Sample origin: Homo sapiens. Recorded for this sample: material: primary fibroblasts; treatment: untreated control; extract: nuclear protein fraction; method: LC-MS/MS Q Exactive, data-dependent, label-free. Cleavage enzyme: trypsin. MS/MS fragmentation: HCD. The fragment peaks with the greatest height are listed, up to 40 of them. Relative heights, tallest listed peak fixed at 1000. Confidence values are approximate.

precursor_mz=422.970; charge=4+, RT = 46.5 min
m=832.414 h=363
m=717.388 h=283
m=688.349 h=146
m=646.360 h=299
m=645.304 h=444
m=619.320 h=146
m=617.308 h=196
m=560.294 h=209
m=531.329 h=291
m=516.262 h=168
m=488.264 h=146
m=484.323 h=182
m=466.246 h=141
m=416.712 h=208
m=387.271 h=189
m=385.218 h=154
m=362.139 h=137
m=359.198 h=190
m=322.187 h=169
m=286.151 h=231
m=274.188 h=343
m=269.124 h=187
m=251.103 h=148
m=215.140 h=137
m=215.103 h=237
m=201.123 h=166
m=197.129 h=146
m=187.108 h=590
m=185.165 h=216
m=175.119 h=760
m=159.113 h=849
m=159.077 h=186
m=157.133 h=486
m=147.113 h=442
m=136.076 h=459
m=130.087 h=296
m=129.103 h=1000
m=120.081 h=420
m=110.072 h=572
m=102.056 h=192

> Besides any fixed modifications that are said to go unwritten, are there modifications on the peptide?
Nope.

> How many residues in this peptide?
The peptide is 14 residues long.

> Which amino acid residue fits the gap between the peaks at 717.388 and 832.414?
The spacing of 115.026 matches aspartate (D), whose residue mass is 115.027.

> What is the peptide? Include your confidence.
ERVMEIVDADEKVR 0.99

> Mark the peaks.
{"y1": 175.12, "y2": 274.19, "y4": 531.33, "y5": 646.36, "y6": 717.39, "y6^2": 359.20, "y7": 832.41, "y7^2": 416.71, "y8^2": 466.25, "b2": 286.15, "b3": 385.22, "b4": 516.26, "b5": 645.30, "b2-NH3": 269.12, "a1": 102.06, "a4": 488.26, "a5": 617.31}